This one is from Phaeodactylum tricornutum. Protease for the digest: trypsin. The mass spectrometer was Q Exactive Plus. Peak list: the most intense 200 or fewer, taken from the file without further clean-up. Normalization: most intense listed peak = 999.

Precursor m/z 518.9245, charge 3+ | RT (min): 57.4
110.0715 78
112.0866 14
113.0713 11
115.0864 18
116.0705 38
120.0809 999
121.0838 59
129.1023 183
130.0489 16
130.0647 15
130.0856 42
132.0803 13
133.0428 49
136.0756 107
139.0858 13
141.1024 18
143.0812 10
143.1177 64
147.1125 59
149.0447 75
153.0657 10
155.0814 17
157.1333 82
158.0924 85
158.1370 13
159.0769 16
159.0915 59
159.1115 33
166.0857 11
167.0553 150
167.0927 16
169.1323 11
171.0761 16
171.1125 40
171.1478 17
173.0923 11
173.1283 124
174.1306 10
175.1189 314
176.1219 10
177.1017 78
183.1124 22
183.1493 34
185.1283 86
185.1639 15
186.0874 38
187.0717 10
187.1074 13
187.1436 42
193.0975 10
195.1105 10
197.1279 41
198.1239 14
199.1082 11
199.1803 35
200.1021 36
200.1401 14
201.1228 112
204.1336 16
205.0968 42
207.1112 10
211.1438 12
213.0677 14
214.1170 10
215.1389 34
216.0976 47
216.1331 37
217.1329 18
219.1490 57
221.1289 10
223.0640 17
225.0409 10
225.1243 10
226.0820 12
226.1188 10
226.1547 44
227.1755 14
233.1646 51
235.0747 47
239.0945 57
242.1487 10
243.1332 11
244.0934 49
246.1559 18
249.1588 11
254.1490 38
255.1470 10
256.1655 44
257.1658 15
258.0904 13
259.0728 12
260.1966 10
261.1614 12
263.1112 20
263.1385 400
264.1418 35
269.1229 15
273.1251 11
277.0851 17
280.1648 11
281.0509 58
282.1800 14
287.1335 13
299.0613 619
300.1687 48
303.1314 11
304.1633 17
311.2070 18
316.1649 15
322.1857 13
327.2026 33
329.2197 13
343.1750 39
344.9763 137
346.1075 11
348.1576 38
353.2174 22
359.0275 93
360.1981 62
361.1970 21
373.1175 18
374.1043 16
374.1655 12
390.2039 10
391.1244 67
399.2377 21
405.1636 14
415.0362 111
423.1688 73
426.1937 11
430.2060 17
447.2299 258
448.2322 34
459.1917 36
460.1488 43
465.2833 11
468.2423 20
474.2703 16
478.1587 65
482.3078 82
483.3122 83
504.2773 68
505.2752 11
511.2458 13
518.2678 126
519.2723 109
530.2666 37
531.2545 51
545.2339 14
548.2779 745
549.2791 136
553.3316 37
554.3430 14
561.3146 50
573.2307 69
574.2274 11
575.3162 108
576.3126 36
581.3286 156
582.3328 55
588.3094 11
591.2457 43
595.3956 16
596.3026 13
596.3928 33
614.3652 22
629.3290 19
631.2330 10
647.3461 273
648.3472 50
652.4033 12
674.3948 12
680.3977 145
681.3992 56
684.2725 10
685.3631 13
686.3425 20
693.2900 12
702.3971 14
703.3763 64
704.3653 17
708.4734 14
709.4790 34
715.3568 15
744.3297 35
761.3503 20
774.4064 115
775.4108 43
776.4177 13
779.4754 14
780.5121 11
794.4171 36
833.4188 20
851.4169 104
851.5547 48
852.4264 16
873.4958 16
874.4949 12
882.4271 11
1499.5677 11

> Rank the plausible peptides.
NEM(+15.99)SLIGFVTSNAR (confidence 99%)

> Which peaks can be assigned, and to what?
imm R-NH3 = 112.0866, imm F = 120.0809, imm F isotope = 121.0838, y1-NH3 = 158.0924, y1 = 175.1189, y1 isotope = 176.1219, a2 = 216.0976, b2-H2O = 226.0820, b2 = 244.0934, y2 = 246.1559, internal TSN = 303.1314, internal GFV = 304.1633, y3-NH3 = 343.1750, internal M(+15.99)SL = 348.1576, y3 = 360.1981, b3-H2O = 373.1175, b3-NH3 = 374.1043, internal TSNA = 374.1655, b3 = 391.1244, y4-NH3 = 430.2060, y4 = 447.2299, y4 isotope = 448.2322, b4-H2O = 460.1488, b4 = 478.1587, y5-H2O = 530.2666, y5-NH3 = 531.2545, y5 = 548.2779, y5 isotope = 549.2791, b5-H2O = 573.2307, b5 = 591.2457, y6-H2O = 629.3290, y6 = 647.3461, y6 isotope = 648.3472, b7-NH3 = 744.3297, b7 = 761.3503, y7 = 794.4171, y8-H2O = 833.4188

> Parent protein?
Cation-transporting P-type ATPase N-terminal domain-containing protein (PHATRDRAFT_23629, B7GCD8), residues 372 to 385.

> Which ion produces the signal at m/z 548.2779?
The peak at m/z 548.2779 comes from y5, that is, the last 5 residues (TSNAR), charge 1+.